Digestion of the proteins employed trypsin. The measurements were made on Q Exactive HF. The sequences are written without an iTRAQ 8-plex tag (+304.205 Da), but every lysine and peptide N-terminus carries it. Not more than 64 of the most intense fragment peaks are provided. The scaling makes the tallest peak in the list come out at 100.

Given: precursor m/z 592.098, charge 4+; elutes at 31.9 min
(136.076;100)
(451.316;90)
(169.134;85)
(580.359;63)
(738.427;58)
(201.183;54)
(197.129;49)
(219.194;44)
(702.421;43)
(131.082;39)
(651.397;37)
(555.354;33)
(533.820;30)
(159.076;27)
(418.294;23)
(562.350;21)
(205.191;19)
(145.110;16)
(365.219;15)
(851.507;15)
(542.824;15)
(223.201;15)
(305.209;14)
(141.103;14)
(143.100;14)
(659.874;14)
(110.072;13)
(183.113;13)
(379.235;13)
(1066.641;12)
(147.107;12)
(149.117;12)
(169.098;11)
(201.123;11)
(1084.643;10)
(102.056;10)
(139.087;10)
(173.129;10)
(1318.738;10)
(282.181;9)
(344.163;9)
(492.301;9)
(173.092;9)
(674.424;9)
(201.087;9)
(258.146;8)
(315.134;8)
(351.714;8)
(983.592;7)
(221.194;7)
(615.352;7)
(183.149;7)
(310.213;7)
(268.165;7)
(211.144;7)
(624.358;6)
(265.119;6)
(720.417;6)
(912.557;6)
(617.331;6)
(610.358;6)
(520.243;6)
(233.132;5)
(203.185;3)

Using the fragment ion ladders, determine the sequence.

The precursor appears at m/z 592.098 with charge 4+; its neutral mass is 2364.363 Da.

Starting from water plus a proton (19.018), the y series reads from the C-terminus:
y1 451.316: +432.298 = K(+304.21)
y2 580.359: +129.043 = E
y3 651.397: +71.038 = A
y4 738.427: +87.030 = S
y5 851.507: +113.080 = L/I
Delta mass, final y ion to intact peptide (MH+): 1513.86 = a stretch that the mass alone does not identify

b fragments, read from the N-terminus, starting with one proton (1.007):
b1 418.294: +417.287 = L/I with the terminal +304.21
b2 555.354: +137.060 = H
b3 702.421: +147.067 = F
b5 912.557: +210.136 = a gap that could be L/I + P
b6 983.592: +71.035 = A
b7 1084.643: +101.051 = T
b9 1318.738: +234.095 = a gap that could be A + Y, or F + S, or H + P

b 1318.738 plus y 851.507 differs from the neutral mass plus two protons by 196.13 = a gap that could be P + V

Partial sequence: LHF{210.136}AT{234.095}{196.13}LSAEK. I and L are not distinguished.

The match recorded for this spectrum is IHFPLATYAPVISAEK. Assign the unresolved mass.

210.136: PL, 210.137 by calculation
234.095: YA, 234.100 by calculation
196.13: PV, 196.121 by calculation
Peptide mass: 2364.367 Da (calculated).

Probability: 99%
Fragment ions:
102.056 imm. E
110.072 imm. H
131.082 internal SA-CO
136.076 imm. Y
141.103 internal AP-CO
159.076 internal SA
169.098 internal AP
169.134 internal PV-CO
173.092 internal AT
173.129 internal IS-CO
183.113 internal IS-H2O
183.149 internal PL-CO
197.129 internal PV
201.087 internal AE
201.123 internal IS
211.144 internal PL
265.119 internal TY
268.165 internal APV
282.181 internal PLA
305.209 whole tag
310.213 internal PVI
351.714 b3++
418.294 b1+
451.316 y1+
492.301 b6++
533.820 b7-H2O++
542.824 b7++
555.354 b2+
562.350 y2-H2O+
580.359 y2+
615.352 b8-H2O++
617.331 internal PLATYA
624.358 b8++
651.397 y3+
659.874 b9++
674.424 a3+
702.421 b3+
720.417 y4-H2O+
738.427 y4+
851.507 y5+
912.557 b5+
983.592 b6+
1084.643 b7+
1318.738 b9+